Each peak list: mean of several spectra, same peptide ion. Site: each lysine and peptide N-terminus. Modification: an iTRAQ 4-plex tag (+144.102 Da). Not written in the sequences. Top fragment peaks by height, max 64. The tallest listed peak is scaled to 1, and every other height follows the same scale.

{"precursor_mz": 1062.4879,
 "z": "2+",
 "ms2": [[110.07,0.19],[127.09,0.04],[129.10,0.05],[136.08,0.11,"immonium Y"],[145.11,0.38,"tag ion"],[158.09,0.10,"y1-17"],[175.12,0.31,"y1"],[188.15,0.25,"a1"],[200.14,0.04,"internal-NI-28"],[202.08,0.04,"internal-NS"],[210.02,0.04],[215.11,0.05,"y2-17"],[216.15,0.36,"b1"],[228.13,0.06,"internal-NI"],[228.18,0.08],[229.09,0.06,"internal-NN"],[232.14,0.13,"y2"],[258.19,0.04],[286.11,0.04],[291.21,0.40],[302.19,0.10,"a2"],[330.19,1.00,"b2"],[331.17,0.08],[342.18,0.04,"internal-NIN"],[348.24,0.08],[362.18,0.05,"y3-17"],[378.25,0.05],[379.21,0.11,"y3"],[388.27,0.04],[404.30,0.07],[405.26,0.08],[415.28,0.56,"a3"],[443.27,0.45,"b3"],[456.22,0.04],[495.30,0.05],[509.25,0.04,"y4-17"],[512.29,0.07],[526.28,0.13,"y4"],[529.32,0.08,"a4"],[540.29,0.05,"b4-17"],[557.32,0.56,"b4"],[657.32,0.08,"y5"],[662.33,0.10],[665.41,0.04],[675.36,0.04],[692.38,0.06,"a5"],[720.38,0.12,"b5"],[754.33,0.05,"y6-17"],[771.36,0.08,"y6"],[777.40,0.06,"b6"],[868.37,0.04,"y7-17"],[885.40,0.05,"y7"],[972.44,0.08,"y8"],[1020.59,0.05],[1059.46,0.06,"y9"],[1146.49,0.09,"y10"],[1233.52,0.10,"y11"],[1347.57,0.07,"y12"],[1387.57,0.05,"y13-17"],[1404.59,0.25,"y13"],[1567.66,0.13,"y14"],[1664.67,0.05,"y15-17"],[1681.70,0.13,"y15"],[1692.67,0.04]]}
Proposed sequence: ANINYGNSSSSNNMFFGR
ID confidence: confident, 99%
Next best: none
Mods: only the fixed ones | Formula: C87[13C]3H134N27[15N]O30S | Calculated monoisotopic mass: 2122.9612 Da

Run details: This one is from Plasmodium falciparum. Fragmentation technique: HCD.